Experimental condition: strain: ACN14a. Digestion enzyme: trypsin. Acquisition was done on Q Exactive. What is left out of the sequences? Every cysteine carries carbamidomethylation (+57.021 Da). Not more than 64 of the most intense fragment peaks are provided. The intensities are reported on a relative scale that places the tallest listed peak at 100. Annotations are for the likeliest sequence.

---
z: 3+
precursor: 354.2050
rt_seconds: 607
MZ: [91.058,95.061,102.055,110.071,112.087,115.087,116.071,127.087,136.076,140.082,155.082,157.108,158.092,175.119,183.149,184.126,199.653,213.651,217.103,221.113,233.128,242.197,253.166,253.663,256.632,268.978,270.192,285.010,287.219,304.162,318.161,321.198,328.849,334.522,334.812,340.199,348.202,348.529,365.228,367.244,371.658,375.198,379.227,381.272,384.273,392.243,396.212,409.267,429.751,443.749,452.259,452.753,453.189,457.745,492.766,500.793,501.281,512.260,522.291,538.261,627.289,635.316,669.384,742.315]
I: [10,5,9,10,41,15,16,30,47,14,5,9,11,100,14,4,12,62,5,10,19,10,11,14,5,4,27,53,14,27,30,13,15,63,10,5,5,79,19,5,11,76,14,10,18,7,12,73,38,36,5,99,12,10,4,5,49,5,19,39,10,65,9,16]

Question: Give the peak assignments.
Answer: 175.119 y1; 452.753 y7(2+); 348.529 precursor-NH3(3+); 375.198 y3; 409.267 b3-NH3; 635.316 y5; 213.651 b3(2+); 136.076 immonium Y; 112.087 immonium R-NH3; 538.261 y4; 443.749 b7(2+); 318.161 y5(2+); 127.087 b2-NH3(2+); 270.192 b2; 304.162 y2; 379.227 b6(2+); 253.663 b4-NH3(2+); 396.212 y6(2+); 253.166 b2-NH3; 158.092 y1-NH3; 242.197 a2; 669.384 b5-NH3; 157.108 y1-H2O; 102.055 immonium E; 367.244 LRP internal; 348.202 precursor-H2O(3+)

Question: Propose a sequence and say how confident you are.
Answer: RLRPYAER (prob. 99%)